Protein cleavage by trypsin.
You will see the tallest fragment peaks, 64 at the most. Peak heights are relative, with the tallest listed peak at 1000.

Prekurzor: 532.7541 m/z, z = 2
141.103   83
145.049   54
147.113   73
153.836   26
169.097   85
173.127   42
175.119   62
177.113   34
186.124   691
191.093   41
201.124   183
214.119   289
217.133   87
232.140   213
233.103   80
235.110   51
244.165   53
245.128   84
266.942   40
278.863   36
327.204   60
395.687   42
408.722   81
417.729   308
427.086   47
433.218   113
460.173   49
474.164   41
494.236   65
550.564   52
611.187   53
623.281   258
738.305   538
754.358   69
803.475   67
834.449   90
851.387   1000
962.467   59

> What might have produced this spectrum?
{"NVIDEFDGR": "99%"}

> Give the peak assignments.
175.12 is y(1) +R, 232.14 is y(2) +G, 494.24 is y(4) +FD, 623.28 is y(5) +E, 738.31 is y(6) +D, 851.39 is y(7) +I, 214.12 is b(2) +NV, 327.20 is b(3) +I, 186.12 is a(2)

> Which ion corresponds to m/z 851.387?
m/z 851.387 is assigned as y(7), that is, the last 7 residues (IDEFDGR), charge 1+.

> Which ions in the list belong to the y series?
y1, y2, y4, y5, y6 and y7.

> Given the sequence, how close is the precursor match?
The theoretical m/z is 532.7540, which gives an error of +0.2 ppm.